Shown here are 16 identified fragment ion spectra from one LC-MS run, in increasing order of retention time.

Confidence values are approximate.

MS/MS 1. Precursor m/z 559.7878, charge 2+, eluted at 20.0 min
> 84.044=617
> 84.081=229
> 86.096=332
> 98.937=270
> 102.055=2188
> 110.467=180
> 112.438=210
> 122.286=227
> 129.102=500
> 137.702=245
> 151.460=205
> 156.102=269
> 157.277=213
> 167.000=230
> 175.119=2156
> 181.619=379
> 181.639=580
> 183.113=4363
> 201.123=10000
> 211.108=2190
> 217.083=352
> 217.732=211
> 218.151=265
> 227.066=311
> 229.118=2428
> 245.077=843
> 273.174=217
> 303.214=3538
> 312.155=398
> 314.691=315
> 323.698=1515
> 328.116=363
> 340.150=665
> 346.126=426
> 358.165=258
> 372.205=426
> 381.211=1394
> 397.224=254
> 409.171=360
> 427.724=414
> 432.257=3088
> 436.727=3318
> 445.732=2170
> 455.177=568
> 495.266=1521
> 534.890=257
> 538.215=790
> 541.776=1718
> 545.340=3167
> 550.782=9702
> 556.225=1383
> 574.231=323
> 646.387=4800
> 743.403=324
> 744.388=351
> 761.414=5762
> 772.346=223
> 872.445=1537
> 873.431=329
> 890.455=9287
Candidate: EVEDTIEKR [confident, 99%]
Fragment assignments:
  175.119 y(1)
  303.214 y(2)
  432.257 y(3)
  545.340 y(4)
  273.174 y(4)^2
  646.387 y(5)
  323.698 y(5)^2
  761.414 y(6)
  381.211 y(6)^2
  890.455 y(7)
  445.732 y(7)^2
  495.266 y(8)^2
  229.118 b(2)
  574.231 b(5)
  314.691 y(5)-H2O^2
  743.403 y(6)-H2O
  744.388 y(6)-NH3
  372.205 y(6)-H2O^2
  872.445 y(7)-H2O
  873.431 y(7)-NH3
  436.727 y(7)-H2O^2
  211.108 b(2)-H2O
  340.150 b(3)-H2O
  455.177 b(4)-H2O
  556.225 b(5)-H2O
  102.055 a(1)
  201.123 a(2)
  550.782 precursor-H2O^2
  217.083 internal DT
  227.066 internal ED-H2O
  245.077 internal ED
  328.116 internal EDT-H2O
  346.126 internal EDT
  84.044 imm E-H2O
  84.081 imm K-NH3
  86.096 imm L/I

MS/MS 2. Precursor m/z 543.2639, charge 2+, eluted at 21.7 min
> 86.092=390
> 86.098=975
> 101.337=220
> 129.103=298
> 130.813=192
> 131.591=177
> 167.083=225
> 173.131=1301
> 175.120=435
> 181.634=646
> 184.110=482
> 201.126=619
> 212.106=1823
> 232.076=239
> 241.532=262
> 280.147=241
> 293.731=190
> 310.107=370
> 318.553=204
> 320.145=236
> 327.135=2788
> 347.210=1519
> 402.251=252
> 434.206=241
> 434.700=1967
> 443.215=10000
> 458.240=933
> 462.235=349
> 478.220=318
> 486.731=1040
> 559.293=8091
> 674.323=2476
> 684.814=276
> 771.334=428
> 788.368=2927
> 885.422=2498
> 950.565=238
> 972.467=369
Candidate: LSPNDPDATR [confident, 99%]
Fragment assignments:
  175.120 y(1)
  347.210 y(3)
  462.235 y(4)
  559.293 y(5)
  280.147 y(5)^2
  674.323 y(6)
  788.368 y(7)
  885.422 y(8)
  443.215 y(8)^2
  486.731 y(9)^2
  201.126 b(2)
  771.334 y(7)-NH3
  434.206 y(8)-H2O^2
  434.700 y(8)-NH3^2
  478.220 y(9)-NH3^2
  173.131 a(2)
  184.110 internal PN-CO
  212.106 internal PN
  327.135 internal PND
  86.098 imm L/I

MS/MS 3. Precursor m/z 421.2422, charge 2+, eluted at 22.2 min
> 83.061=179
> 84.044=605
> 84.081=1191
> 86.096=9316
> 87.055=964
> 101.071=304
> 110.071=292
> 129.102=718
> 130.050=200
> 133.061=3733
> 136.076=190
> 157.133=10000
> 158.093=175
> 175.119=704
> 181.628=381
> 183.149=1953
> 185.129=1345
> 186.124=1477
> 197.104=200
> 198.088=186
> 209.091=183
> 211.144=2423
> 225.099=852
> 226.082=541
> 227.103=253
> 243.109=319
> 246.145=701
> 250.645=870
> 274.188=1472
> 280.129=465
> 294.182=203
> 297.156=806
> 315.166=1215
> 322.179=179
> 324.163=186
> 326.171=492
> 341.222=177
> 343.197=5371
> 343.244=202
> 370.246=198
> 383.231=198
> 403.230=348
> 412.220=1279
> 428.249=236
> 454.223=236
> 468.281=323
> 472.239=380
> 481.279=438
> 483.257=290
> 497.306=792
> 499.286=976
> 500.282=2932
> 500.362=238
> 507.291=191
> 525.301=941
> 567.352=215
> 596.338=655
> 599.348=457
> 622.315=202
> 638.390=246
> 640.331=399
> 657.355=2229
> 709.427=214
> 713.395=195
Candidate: AIGKEPIN [confident, 98%]
Fragment assignments:
  133.061 y(1)
  246.145 y(2)
  343.197 y(3)
  472.239 y(4)
  657.355 y(6)
  185.129 b(2)
  370.246 b(4)
  499.286 b(5)
  596.338 b(6)
  709.427 b(7)
  326.171 y(3)-NH3
  454.223 y(4)-H2O
  640.331 y(6)-NH3
  481.279 b(5)-H2O
  157.133 a(2)
  183.149 internal PI-CO
  186.124 internal GK
  209.091 internal EP-H2O
  211.144 internal PI
  227.103 internal EP
  297.156 internal GKE-H2O
  315.166 internal GKE
  412.220 internal GKEP
  428.249 internal IGKE
  468.281 internal KEPI
  84.044 imm E-H2O
  84.081 imm K-NH3
  86.096 imm L/I
  87.055 imm N

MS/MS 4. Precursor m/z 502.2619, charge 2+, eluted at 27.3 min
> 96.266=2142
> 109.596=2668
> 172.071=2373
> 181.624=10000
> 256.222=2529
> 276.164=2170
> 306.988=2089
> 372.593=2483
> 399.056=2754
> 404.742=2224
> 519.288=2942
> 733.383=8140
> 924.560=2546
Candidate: NGVDVVSGTR [probable, 90%]
Fragment assignments:
  276.164 y(2)
  519.288 y(5)
  733.383 y(7)
  172.071 b(2)

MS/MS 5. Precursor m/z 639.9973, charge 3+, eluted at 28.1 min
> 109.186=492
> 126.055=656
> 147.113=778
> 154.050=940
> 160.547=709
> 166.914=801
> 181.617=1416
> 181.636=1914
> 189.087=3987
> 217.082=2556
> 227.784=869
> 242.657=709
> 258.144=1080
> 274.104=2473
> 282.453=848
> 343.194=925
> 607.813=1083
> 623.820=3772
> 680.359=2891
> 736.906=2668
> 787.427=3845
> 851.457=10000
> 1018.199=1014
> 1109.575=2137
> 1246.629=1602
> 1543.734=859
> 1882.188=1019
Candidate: SEGATILHGGSRPEHLEK [probable, 90%]
Fragment assignments:
  147.113 y(1)
  1109.575 y(10)
  1246.629 y(11)
  623.820 y(11)^2
  680.359 y(12)^2
  736.906 y(13)^2
  787.427 y(14)^2
  851.457 y(16)^2
  217.082 b(2)
  274.104 b(3)
  258.144 y(2)-H2O
  189.087 a(2)

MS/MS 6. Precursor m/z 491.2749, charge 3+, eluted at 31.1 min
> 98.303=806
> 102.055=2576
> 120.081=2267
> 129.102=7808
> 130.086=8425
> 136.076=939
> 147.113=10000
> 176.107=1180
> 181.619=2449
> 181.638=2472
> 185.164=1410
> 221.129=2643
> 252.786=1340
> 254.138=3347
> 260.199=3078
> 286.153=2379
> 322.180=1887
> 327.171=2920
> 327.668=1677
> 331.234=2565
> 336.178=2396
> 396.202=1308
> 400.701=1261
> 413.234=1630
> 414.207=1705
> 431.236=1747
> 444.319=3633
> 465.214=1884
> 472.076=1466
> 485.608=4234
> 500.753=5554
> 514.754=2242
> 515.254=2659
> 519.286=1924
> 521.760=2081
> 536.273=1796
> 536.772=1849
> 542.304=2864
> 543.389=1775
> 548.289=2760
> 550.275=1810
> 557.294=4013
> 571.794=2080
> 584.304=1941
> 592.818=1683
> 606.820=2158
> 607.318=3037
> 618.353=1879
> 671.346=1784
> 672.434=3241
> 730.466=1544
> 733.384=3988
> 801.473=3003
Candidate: ERQKEEEVLALK [confident, 99%]
Fragment assignments:
  147.113 y(1)
  260.199 y(2)
  331.234 y(3)
  444.319 y(4)
  543.389 y(5)
  672.434 y(6)
  801.473 y(7)
  286.153 b(2)
  414.207 b(3)
  542.304 b(4)
  671.346 b(5)
  336.178 b(5)^2
  400.701 b(6)^2
  465.214 b(7)^2
  514.754 b(8)^2
  606.820 b(10)^2
  129.102 y(1)-H2O
  130.086 y(1)-NH3
  396.202 b(3)-H2O
  327.171 b(5)-H2O^2
  327.668 b(5)-NH3^2
  102.055 a(1)
  485.608 precursor-NH3^3
  515.254 b(8)^2 M+1
  607.318 b(10)^2 M+1

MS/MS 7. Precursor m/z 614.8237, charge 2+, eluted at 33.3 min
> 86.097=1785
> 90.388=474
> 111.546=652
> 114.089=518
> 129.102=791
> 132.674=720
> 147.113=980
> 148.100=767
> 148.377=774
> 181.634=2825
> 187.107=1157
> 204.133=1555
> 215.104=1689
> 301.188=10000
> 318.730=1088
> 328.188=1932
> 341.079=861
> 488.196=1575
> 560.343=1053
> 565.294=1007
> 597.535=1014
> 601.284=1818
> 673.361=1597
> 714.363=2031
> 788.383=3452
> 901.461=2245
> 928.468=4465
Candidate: VDIIDKEDPGK [confident, 99%]
Fragment assignments:
  147.113 y(1)
  204.133 y(2)
  301.188 y(3)
  673.361 y(6)
  788.383 y(7)
  901.461 y(8)
  565.294 y(10)^2
  215.104 b(2)
  328.188 b(3)
  928.468 b(8)
  129.102 y(1)-H2O
  187.107 a(2)
  86.097 imm L/I

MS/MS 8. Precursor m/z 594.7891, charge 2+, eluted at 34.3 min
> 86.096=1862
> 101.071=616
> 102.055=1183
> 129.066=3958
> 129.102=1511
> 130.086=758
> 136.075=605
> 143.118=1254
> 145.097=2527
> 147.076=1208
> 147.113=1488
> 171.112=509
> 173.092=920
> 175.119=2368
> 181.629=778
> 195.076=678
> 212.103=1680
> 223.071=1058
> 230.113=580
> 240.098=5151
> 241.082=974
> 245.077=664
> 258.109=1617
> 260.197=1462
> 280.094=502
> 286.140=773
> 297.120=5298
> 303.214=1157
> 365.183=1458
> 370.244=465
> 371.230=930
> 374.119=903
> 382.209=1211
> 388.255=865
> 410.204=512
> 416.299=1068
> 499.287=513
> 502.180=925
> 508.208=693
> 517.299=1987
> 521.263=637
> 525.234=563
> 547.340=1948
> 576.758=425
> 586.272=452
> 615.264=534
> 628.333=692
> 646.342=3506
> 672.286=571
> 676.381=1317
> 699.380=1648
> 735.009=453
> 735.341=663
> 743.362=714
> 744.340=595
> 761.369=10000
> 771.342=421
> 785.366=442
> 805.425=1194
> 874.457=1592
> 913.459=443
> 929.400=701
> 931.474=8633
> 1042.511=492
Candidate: EQGLDEEQLK [confident, 99%]
Fragment assignments:
  147.113 y(1)
  260.197 y(2)
  388.255 y(3)
  517.299 y(4)
  646.342 y(5)
  761.369 y(6)
  874.457 y(7)
  931.474 y(8)
  258.109 b(2)
  672.286 b(6)
  129.102 y(1)-H2O
  130.086 y(1)-NH3
  370.244 y(3)-H2O
  371.230 y(3)-NH3
  499.287 y(4)-H2O
  628.333 y(5)-H2O
  743.362 y(6)-H2O
  744.340 y(6)-NH3
  913.459 y(8)-H2O
  1042.511 y(9)-NH3
  521.263 y(9)-H2O^2
  240.098 b(2)-H2O
  241.082 b(2)-NH3
  297.120 b(3)-H2O
  410.204 b(4)-H2O
  525.234 b(5)-H2O
  102.055 a(1)
  230.113 a(2)
  143.118 internal GL-CO
  171.112 internal GL
  245.077 internal DE
  286.140 internal GLD
  374.119 internal DEE
  502.180 internal DEEQ
  86.096 imm L/I
  101.071 imm Q

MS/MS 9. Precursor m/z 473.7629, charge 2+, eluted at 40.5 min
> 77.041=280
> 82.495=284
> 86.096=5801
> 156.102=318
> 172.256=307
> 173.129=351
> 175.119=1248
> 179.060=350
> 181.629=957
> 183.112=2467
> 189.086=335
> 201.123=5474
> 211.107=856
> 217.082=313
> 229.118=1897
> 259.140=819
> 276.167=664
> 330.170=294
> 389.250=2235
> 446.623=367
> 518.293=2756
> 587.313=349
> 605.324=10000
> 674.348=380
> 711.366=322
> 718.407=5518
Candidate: EVISEITR [confident, 99%]
Fragment assignments:
  175.119 y(1)
  276.167 y(2)
  389.250 y(3)
  518.293 y(4)
  605.324 y(5)
  718.407 y(6)
  229.118 b(2)
  259.140 y(2)-NH3
  587.313 y(5)-H2O
  211.107 b(2)-H2O
  201.123 a(2)
  189.086 internal SE-CO
  217.082 internal SE
  86.096 imm L/I

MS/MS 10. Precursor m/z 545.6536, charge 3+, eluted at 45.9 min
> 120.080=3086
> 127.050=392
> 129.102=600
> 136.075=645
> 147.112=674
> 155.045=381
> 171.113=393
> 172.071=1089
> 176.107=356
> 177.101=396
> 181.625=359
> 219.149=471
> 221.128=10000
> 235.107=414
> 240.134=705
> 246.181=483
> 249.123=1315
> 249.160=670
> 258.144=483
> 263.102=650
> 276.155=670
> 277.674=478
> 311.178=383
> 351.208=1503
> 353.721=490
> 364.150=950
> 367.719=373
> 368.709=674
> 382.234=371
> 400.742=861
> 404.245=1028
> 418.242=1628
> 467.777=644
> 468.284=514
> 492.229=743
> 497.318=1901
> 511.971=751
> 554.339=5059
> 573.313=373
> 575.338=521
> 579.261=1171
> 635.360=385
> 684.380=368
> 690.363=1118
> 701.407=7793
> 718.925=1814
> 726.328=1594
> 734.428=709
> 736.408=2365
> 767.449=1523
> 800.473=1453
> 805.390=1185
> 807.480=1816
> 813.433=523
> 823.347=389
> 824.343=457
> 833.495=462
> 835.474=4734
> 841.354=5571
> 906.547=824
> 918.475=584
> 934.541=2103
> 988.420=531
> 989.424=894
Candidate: TPLRPGGGVVFGPRPK [confident, 99%]
Fragment assignments:
  147.112 y(1)
  497.318 y(4)
  249.160 y(4)^2
  554.339 y(5)
  277.674 y(5)^2
  701.407 y(6)
  351.208 y(6)^2
  800.473 y(7)
  400.742 y(7)^2
  718.925 y(14)^2
  767.449 y(15)^2
  511.971 y(15)^3
  736.408 b(8)
  368.709 b(8)^2
  835.474 b(9)
  418.242 b(9)^2
  934.541 b(10)
  467.777 b(10)^2
  129.102 y(1)-H2O
  684.380 y(6)-NH3
  171.113 a(2)
  807.480 a(9)
  906.547 a(10)
  172.071 internal GGG
  120.080 imm F
Further peaks fit a co-eluting peptide: TFDFSSEEK (2+, m/z 545.24): b(2) 249.123, y(2) 276.155, b(3) 364.150, y(4) 492.229, y(5) 579.261, y(6) 726.328, y(7) 841.354, y(8) 988.420

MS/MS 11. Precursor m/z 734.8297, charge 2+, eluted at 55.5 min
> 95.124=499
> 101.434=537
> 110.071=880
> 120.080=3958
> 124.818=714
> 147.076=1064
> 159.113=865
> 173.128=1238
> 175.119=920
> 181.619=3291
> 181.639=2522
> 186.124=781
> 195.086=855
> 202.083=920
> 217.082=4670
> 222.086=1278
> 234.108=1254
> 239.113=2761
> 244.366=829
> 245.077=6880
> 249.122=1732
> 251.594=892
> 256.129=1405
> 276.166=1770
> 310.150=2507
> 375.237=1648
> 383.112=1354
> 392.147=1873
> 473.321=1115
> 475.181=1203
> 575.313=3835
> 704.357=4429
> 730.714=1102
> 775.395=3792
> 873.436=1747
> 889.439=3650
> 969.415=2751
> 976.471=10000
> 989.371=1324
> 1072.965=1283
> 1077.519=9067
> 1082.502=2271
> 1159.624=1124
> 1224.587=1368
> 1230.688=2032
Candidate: DEFTSNAEAEVTR [confident, 99%]
Fragment assignments:
  175.119 y(1)
  276.166 y(2)
  375.237 y(3)
  575.313 y(5)
  704.357 y(6)
  775.395 y(7)
  889.439 y(8)
  976.471 y(9)
  1077.519 y(10)
  1224.587 y(11)
  245.077 b(2)
  392.147 b(3)
  475.181 b(4)-H2O
  217.082 a(2)
  202.083 internal SN
  249.122 internal FT
  120.080 imm F

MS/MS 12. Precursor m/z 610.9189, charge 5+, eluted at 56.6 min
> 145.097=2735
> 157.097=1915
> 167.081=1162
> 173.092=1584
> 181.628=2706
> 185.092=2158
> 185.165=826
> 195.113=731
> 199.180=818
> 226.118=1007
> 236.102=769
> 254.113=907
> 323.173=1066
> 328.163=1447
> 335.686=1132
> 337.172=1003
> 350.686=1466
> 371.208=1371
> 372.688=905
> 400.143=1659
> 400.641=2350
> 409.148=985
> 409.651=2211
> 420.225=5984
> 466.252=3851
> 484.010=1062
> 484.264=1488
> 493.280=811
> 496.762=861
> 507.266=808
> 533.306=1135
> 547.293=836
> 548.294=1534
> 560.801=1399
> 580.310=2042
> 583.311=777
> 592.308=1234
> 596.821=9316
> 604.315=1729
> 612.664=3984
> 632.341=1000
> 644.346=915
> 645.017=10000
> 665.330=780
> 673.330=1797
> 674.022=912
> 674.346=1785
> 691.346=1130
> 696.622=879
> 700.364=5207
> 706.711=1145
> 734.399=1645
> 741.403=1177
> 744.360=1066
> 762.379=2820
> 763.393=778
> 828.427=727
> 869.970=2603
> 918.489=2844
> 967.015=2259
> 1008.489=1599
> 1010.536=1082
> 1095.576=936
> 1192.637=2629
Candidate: TAPPPQPSSAPSPPPQIHAPPGQLPHPHGR [probable, 90%]
Fragment assignments:
  466.252 y(4)
  700.364 y(6)
  350.686 y(6)^2
  1095.576 y(10)
  548.294 y(10)^2
  1192.637 y(11)
  596.821 y(11)^2
  632.341 y(12)^2
  869.970 y(16)^2
  580.310 y(16)^3
  918.489 y(17)^2
  612.664 y(17)^3
  967.015 y(18)^2
  645.017 y(18)^3
  1010.536 y(19)^2
  674.022 y(19)^3
  173.092 b(2)
  592.308 b(6)
  145.097 a(2)
  763.393 precursor^4
  157.097 internal PS-CO
  167.081 internal PS-H2O
  185.092 internal PS
  195.113 internal PP
  226.118 internal PQ
  323.173 internal PPQ
  420.225 internal PPPQ
  493.280 internal PPGQL
  533.306 internal PPPQI

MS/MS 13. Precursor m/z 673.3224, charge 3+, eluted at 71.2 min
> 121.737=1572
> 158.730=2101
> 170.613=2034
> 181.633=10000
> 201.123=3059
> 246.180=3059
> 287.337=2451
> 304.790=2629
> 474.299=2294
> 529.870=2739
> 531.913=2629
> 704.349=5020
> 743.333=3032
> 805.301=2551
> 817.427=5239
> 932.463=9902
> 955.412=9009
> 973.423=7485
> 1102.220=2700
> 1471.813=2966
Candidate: ETLDRENDIDLDDVEVK [probable, 90%]
Fragment assignments:
  246.180 y(2)
  474.299 y(4)
  704.349 y(6)
  817.427 y(7)
  932.463 y(8)
  973.423 b(8)
  955.412 b(8)-H2O

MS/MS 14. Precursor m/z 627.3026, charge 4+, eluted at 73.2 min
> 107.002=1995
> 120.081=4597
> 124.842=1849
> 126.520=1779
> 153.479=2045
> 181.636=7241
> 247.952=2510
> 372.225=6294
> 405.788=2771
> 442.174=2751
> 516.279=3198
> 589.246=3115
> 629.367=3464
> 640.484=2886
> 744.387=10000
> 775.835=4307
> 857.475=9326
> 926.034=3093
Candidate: KNSVSLDIVNFGEDDDEEKPQK [probable, 90%]
Fragment assignments:
  372.225 y(3)
  775.835 y(13)^2
  516.279 b(5)
  629.367 b(6)
  744.387 b(7)
  857.475 b(8)
  120.081 imm F

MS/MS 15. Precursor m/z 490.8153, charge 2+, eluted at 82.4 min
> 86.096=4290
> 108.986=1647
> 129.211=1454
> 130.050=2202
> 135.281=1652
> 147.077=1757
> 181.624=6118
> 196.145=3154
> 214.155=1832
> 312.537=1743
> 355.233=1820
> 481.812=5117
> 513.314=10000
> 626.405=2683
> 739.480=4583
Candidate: QLLLPQLR [probable, 90%]
Fragment assignments:
  513.314 y(4)
  626.405 y(5)
  739.480 y(6)
  355.233 b(3)
  214.155 a(2)
  481.812 precursor-H2O^2
  86.096 imm L/I

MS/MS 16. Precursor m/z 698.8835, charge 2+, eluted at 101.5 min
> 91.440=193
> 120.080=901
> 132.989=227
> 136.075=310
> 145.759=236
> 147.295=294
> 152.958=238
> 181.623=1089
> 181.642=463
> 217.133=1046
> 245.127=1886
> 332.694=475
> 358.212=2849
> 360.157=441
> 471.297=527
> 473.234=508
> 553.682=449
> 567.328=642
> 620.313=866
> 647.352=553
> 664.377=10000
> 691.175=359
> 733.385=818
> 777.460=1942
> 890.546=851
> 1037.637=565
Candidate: FDPFLLPPTPPR [probable, 90%]
Fragment assignments:
  567.328 y(5)
  664.377 y(6)
  332.694 y(6)^2
  777.460 y(7)
  890.546 y(8)
  360.157 b(3)
  620.313 b(5)
  733.385 b(6)
  647.352 y(6)-NH3
  217.133 internal PF-CO
  245.127 internal PF
  358.212 internal PFL
  471.297 internal PFLL
  120.080 imm F

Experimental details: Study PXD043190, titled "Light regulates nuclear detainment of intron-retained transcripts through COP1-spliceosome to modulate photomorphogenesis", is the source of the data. This sample is of Arabidopsis thaliana origin. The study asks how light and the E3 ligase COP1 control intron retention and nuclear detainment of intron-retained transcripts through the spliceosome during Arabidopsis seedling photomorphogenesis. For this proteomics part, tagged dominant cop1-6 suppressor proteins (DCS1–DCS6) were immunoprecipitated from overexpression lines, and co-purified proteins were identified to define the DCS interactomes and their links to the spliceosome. Conditions of this sample: genotype: DCS1 overexpression (YFP tag); treatment: immunoprecipitation bait DCS1 (YFP tag). Cleavage enzyme: trypsin. These are HCD spectra acquired on Orbitrap Fusion.